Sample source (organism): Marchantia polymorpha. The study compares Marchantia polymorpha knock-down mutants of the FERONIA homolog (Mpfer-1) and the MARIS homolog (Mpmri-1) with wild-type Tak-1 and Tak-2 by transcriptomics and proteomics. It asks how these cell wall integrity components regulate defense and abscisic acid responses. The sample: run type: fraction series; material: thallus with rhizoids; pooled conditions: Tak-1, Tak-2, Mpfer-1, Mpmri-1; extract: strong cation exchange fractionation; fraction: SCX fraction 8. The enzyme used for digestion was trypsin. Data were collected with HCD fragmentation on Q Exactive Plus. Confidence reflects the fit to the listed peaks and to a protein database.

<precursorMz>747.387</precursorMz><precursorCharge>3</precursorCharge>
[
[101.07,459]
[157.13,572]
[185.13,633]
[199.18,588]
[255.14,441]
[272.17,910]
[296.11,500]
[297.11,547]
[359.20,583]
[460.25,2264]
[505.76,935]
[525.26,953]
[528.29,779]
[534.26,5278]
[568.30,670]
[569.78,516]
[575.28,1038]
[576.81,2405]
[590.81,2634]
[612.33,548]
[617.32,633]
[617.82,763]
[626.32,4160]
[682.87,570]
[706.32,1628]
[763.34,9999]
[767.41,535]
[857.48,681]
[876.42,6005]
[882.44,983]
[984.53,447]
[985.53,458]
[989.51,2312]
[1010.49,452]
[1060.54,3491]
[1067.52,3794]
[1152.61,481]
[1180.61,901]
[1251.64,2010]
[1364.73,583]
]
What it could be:
1) SGVQRPAADQGIAIIGMDTSPR (99%)
Monoisotopic mass: 2239.1379 Da
Bond coverage: 14 of 21
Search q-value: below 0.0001
Protein: S-formylglutathione hydrolase (Mp_4g23730, A0AAF6BD28)
Protein positions: 66-87
Residues whose order the peaks leave open: S1-R5, P6-A8, P21-R22
Annotated peaks: 272.17 y2; 359.20 y3; 460.25 y4; 575.28 y5; 706.32 y6; 763.34 y7; 876.42 y8; 989.51 y9; 1060.54 y10; 528.29 b5; 767.41 b8; 882.44 b9; 1010.49 b10; 505.76 b10^2; 1067.52 b11; 534.26 b11^2; 1180.61 b12; 590.81 b12^2; 1251.64 b13; 626.32 b13^2; 1364.73 b14; 682.87 b14^2; 255.14 y2-17; 525.26 b11-18^2; 617.32 b13-18^2; 617.82 b13-17^2; 1152.61 a12; 157.13 int(IA-28); 185.13 int(IA); 101.07 immonium Q